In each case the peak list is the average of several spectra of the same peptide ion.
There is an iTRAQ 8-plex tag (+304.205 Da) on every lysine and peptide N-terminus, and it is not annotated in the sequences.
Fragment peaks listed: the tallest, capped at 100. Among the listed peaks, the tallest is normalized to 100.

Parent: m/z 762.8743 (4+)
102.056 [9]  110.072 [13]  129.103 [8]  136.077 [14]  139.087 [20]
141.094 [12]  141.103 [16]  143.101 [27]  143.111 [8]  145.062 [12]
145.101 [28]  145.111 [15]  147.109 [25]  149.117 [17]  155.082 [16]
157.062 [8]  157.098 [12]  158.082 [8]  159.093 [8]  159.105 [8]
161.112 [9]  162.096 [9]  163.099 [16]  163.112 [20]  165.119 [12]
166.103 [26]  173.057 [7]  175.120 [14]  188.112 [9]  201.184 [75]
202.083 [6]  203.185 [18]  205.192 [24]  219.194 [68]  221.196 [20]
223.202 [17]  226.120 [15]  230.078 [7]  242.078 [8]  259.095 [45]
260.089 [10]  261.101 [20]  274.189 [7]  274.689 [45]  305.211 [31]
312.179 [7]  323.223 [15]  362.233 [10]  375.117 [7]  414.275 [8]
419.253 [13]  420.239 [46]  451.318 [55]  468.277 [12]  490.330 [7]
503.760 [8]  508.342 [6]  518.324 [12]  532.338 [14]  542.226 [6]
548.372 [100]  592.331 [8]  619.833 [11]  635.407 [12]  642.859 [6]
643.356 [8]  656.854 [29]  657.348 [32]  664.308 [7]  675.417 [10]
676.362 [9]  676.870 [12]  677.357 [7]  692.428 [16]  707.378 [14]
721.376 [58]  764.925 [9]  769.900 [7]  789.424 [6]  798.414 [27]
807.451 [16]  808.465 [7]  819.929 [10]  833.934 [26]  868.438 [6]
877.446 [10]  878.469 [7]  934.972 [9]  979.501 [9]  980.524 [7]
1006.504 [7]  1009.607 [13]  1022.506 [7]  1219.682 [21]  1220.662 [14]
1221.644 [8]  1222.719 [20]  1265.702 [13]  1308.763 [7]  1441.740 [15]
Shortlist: {"DVRPPAGWEEPGASN[Deamidated]NSGDN[Deamidated]GSPK": 0.70, "DVRPPAGWEEPGASNN[Deamidated]SGDN[Deamidated]GSPK": 0.25}
Source protein: ATP-dependent zinc metalloprotease FtsH (ftsH, P0AAI3)
Protein's organism: Escherichia coli
Peak identities (top candidate): 451.32 y1, 548.37 y2, 274.69 y2(2+), 635.41 y3, 692.43 y4, 807.45 y5, 979.50 y7, 420.24 b1, 675.42 b3, 592.33 b8(2+), 656.85 b9(2+), 1441.74 b10, 721.38 b10(2+), 769.90 b11(2+), 798.41 b12(2+), 833.93 b13(2+), 877.45 b14(2+), 934.97 b15(2+), 868.44 b14-H2O(2+), 226.12 internal PAG, 242.08 internal SGD-H2O, 260.09 internal SGD, 375.12 internal SGDN[Deamidated], 542.23 internal WEEP, 102.06 immonium E, 159.09 immonium W, 305.21 cleaved tag, 657.35 b9(2+) iso1, 808.47 y5 iso1

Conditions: The sample comes from Escherichia coli. How were the ions fragmented? By HCD.